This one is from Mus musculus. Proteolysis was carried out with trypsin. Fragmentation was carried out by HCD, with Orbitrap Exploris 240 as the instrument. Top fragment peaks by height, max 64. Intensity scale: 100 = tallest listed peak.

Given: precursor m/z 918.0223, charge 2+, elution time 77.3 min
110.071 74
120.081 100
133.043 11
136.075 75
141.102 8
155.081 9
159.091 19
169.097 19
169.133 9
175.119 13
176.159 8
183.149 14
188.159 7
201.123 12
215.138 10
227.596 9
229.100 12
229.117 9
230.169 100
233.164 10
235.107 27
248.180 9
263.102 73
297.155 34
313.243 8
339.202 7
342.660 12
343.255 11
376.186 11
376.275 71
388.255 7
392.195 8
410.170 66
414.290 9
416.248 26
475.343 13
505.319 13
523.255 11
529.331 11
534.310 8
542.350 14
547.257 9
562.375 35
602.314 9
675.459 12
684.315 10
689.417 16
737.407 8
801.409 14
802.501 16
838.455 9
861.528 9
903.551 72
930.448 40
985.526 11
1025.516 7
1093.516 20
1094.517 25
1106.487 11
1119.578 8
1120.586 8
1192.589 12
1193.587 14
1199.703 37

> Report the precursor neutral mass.
The value is 1834.030 Da, the product of (m/z − 1.00728) and 2.

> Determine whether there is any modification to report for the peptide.
Yes, namely a TMT 6/10/11-plex tag on K14.

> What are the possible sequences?
DFFLLPAQPMISVK(tmt)
How sure: 99%
Other candidates: none

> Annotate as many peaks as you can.
y1 = 376.275; y2 = 475.343; y3 = 562.375; y4 = 675.459; y6 = 903.551; y9 = 1199.703; b2 = 263.102; b3 = 410.170; b4 = 523.255; a2 = 235.107; internal-PAQ = 297.155; F immonium = 120.081; tag ion = 230.169

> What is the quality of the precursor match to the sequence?
Calculated m/z: 918.0206; error: +1.9 ppm.